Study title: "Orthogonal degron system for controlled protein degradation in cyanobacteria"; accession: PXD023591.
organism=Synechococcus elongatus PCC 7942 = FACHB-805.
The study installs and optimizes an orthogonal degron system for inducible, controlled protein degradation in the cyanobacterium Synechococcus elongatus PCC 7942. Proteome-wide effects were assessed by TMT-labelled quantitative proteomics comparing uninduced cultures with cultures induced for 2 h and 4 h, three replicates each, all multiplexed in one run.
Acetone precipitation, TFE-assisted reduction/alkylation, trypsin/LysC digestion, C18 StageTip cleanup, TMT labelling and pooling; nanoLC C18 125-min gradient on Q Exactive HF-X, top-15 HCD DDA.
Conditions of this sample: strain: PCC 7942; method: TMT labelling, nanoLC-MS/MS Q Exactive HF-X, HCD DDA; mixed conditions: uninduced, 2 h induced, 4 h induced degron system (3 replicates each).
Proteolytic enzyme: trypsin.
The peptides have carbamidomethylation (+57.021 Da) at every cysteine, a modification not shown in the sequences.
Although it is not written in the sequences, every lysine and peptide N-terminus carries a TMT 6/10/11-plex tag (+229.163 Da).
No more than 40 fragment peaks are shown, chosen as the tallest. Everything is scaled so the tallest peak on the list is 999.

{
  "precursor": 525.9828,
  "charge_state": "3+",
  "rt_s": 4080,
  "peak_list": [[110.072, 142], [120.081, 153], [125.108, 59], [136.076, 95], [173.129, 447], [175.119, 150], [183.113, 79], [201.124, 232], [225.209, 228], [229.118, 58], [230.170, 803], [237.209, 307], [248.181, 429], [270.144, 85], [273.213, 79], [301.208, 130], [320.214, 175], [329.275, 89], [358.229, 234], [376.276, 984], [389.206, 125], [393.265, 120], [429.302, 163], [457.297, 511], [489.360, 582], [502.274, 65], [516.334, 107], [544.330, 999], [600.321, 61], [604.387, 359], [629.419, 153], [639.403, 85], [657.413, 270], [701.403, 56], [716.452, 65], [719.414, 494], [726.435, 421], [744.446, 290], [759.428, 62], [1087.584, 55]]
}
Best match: AGVSISIDDLK
Estimated probability: 99%
Modifications: only the fixed ones
Calculated mass: 1574.9285 Da
Precursor mass error: -1.2 ppm
Cleavages seen: 10 of 10
Ion assignments: 376.276 is y1; 489.360 is y2; 604.387 is y3; 719.414 is y4; 301.208 is b1; 358.229 is b2; 457.297 is b3; 544.330 is b4; 657.413 is b5; 744.446 is b6; 1087.584 is b9; 701.403 is y4-H2O; 639.403 is b5-H2O; 726.435 is b6-H2O; 273.213 is a1; 429.302 is a3; 516.334 is a4; 629.419 is a5; 716.452 is a6; 173.129 is SI-CO internal; 183.113 is SI-H2O internal; 201.124 is SI internal; 229.118 is ID internal; 230.170 is tag ion